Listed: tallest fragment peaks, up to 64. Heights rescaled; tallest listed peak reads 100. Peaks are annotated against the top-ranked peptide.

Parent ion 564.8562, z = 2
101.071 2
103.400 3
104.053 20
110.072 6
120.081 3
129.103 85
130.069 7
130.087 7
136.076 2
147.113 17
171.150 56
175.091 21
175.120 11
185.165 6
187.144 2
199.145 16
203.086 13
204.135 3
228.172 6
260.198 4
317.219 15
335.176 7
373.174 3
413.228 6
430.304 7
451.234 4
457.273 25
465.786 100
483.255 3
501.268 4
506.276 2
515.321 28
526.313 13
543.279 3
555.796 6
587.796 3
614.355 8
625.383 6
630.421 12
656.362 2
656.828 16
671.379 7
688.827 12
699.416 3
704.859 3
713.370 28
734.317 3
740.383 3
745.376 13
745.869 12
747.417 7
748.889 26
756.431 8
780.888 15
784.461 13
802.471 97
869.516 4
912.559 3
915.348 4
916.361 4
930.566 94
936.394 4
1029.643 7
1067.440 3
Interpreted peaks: 147.113 y(1), 260.198 y(2), 317.219 y(3), 430.304 y(4), 630.421 y(6), 802.471 y(8), 930.566 y(9), 465.786 y(9)^2, 1029.643 y(10), 515.321 y(10)^2, 199.145 b(2), 869.516 b(9), 129.103 y(1)-18, 130.087 y(1)-17, 784.461 y(8)-18, 912.559 y(9)-18, 457.273 y(9)-17^2, 171.150 a(2), 228.172 internal-VK, 373.174 internal-GDSL
Assignment: VVKGDSLIGLK 0.99
Formula: C51H93N13O15
Precursor error: +5.7 ppm
From protein: Isoleucine--tRNA ligase (ileS, Q6LX78)
Protein positions: 285-295
Likely interfering peptide: MALSDRM(ox)DMVLTHR (3+), giving 175.120 y(1), 203.086 b(2), 413.228 y(3), 526.313 y(4), 625.383 y(5), 936.394 b(8), 1067.440 b(9)

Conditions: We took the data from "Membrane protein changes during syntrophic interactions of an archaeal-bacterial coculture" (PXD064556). Organisms in this study: Nitratidesulfovibrio vulgaris str. Hildenborough and Methanococcus maripaludis S2. Proteolytic enzyme: trypsin. Peptides were fragmented with HCD and the spectra were recorded on Orbitrap Exploris 480.